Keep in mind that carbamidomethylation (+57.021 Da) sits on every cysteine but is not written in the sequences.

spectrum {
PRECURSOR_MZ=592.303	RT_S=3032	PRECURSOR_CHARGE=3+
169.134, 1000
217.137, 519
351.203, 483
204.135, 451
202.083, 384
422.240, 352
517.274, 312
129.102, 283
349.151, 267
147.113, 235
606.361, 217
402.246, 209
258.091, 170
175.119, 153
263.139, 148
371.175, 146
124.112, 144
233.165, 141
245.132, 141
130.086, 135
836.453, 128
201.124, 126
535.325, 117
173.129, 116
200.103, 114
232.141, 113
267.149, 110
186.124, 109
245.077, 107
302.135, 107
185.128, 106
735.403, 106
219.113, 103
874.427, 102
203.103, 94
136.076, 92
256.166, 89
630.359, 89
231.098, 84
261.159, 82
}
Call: LMSNFFAQTEALAFGK
Match confidence: 99%
Competing matches: -
PTMs: none | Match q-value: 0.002 | Species: Vibrio anguillarum | Measured neutral mass: 1773.887 Da | Stretches of unproven order: L1-M2, S3-Q8
Peak assignments: 129.102 = y1-H2O, 130.086 = y1-NH3, 147.113 = y1, 186.124 = y2-H2O, 204.135 = y2, 217.137 = a2, 245.132 = b2, 256.166 = int ALA, 302.135 = int TEA, 349.151 = int SNF, 351.203 = y3, 422.240 = y4, 535.325 = y5, 606.361 = y6, 735.403 = y7, 836.453 = y8

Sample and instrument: Sample species: Vibrio anguillarum. Peptides were produced with trypsin as the protease. The fragmentation method was HCD, and the measurements were made on Q Exactive.